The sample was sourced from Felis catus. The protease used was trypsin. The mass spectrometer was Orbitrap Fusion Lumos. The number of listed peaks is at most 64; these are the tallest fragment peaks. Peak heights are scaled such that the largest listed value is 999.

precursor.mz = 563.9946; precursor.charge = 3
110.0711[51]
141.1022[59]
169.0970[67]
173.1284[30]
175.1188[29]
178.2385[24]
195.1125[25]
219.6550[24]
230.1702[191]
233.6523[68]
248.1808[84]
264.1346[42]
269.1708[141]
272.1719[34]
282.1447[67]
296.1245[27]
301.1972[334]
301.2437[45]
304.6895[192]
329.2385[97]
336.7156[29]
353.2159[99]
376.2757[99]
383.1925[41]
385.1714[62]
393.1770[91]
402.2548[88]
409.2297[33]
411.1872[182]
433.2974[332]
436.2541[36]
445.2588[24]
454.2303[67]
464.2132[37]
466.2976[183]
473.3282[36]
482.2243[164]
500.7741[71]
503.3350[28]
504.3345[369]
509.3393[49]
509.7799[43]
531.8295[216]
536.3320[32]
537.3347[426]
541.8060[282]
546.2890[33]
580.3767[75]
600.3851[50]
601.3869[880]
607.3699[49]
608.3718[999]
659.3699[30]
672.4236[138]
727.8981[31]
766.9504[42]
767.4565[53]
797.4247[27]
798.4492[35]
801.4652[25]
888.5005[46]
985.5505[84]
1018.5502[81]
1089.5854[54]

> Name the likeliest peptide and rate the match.
1. [+229.1629]-VHAAPPSEAPAGK[+229.1629] (confidence 99%)

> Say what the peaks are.
110.07	immonium H
141.10	int(AP-CO)
169.10	int(AP)
195.11	int(PP)
230.17	intact tag
233.65	b2 2+
264.13	int(PPS-H2O)
269.17	b3 2+
282.14	int(PPS)
301.20	y4 2+
301.24	a1
304.69	b4 2+
329.24	b1
336.72	y5 2+
353.22	b5 2+
376.28	y1
385.17	int(PSEA)
411.19	int(PPSE)
433.30	y2
436.25	b7-H2O 2+
445.26	b7 2+
466.30	b2
482.22	int(PPSEA)
500.77	b8-H2O 2+
504.33	y3
509.34	a3
509.78	b8 2+
537.33	b3
541.81	y9 2+
580.38	a4
601.39	y4
608.37	b4
672.42	y5
801.47	y6
888.50	y7
985.55	y8
1018.55	b8
1089.59	b9

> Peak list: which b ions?
b1, b2, b3, b4, b5, b7, b8 and b9.